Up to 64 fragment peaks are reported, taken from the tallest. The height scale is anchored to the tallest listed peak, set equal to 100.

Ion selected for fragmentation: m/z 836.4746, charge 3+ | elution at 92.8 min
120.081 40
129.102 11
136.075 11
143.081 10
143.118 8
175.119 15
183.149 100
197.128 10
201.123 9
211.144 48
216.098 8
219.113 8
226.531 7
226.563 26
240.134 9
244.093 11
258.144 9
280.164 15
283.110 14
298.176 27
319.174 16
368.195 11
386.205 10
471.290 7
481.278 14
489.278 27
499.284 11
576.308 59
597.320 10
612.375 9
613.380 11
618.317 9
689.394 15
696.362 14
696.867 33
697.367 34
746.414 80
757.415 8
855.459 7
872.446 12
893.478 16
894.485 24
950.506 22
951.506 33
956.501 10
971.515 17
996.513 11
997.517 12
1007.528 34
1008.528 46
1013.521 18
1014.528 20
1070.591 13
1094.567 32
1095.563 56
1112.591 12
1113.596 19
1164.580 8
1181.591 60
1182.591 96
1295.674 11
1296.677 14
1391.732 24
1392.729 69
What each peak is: 757.415 y7; 872.446 y8 +D; 971.515 y9 +V; 1070.591 y10 +V; 244.093 b3 +DGA; 997.517 b11; 129.102 y1-H2O; 201.123 y2-NH3; 298.176 y3-NH3; 597.320 b13-H2O++; 216.098 a3
Suggested sequence: DGALAAAKELGITLLVVDAQDKPAK, probability 90%
Chemical formula: C111H191N29O36 | Monoisotopic mass: 2506.4007 Da | Precursor mass error: +0.5 ppm | Cleavages seen: 6 of 24 | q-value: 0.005

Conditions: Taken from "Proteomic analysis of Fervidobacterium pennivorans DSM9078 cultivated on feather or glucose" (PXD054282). Biological source: Fervidobacterium pennivorans DSM 9078. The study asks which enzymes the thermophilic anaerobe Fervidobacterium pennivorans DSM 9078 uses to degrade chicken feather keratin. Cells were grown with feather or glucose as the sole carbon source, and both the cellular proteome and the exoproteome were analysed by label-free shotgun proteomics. Sample conditions: strain: DSM 9078; genome: CP003260. Enzymatic digestion was performed using trypsin. MS/MS acquired on Orbitrap Exploris 480.